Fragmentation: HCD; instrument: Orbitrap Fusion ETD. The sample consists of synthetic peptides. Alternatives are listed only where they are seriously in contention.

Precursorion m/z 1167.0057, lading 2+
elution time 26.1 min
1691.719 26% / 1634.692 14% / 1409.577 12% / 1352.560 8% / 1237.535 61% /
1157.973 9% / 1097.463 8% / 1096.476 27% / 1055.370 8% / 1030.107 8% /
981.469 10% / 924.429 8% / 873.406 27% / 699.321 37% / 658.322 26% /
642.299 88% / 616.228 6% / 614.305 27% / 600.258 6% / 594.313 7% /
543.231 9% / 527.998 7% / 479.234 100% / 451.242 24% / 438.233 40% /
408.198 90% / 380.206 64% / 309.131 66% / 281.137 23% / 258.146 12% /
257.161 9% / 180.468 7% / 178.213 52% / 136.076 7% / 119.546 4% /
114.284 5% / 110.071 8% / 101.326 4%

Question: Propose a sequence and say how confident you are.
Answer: GGGHVAYGPQGN[Deamidated]GC[Carbamidomethyl]FSQGYYQK [0.99]

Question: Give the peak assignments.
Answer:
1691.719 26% y15 / 1634.692 14% y14 / 1409.577 12% y12 / 1352.560 8% y11 / 1237.535 61% y10 /
1157.973 9% ? / 1097.463 8% b12 13C / 1096.476 27% b12 / 1055.370 8% ? / 1030.107 8% ? /
981.469 10% b11 / 924.429 8% b10 / 873.406 27% y7 / 699.321 37% b8 / 658.322 26% y5 /
642.299 88% b7 / 616.228 6% ? / 614.305 27% a7 / 600.258 6% ? / 594.313 7% ? /
543.231 9% ? / 527.998 7% ? / 479.234 100% b6 / 451.242 24% a6 / 438.233 40% y3 /
408.198 90% b5 / 380.206 64% a5 / 309.131 66% b4 / 281.137 23% a4 / 258.146 12% y2-17 /
257.161 9% y2-18 / 180.468 7% ? / 178.213 52% ? / 136.076 7% imm(Y) / 119.546 4% ? /
114.284 5% ? / 110.071 8% imm(H) / 101.326 4% ?

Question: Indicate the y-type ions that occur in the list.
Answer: y3, y5, y7, y10, y11, y12, y14 and y15.

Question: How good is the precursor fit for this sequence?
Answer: Expected m/z 1167.0056; deviation +0.1 ppm.

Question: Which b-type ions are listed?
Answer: b4, b5, b6, b7, b8, b10, b11 and b12.